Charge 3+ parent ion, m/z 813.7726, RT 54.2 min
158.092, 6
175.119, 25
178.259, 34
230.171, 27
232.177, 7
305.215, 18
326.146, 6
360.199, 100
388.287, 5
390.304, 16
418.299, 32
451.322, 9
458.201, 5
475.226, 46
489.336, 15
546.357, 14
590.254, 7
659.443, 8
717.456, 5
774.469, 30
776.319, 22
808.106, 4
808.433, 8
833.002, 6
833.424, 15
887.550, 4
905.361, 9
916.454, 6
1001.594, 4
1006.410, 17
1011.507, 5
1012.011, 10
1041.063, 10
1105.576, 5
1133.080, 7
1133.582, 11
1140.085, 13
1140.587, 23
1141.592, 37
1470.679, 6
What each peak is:
ion	m/z
y1	175.119
y3	360.199
y4	475.226
y5	590.254
y7	776.319
y8	905.361
y9	1006.410
y12^2	833.424
y16^2	1011.507
b1	418.299
b2	489.336
b3	546.357
b4	659.443
b5	774.469
b6	887.550
b7	1001.594
b8^2	717.456
y1-NH3	158.092
y4-NH3	458.201
a1	390.304
whole tag	305.215
y16^2 13C	1012.011
Potential peptides: {"[TMTpro]-LAGLDINK[TMTpro]TEGEDDGQR": "confident, 99%"}
Chemical formula: C90[13C]14H173N25[15N]4O37
Theoretical neutral mass: 2438.2898 Da
Explained intensity: 65%
Bonds covered: 14 of 16
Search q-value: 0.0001
From protein: cAMP-dependent protein kinase inhibitor alpha (Pkia, P63248)
Location: 42-58
Organism: Mus musculus
Residues whose order the peaks leave open: G11-E12, G15-Q16

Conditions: The sample was taken from Mus musculus. Sample details: material: heart. Digested with trypsin. Which instrument and fragmentation? Orbitrap Fusion Lumos and HCD.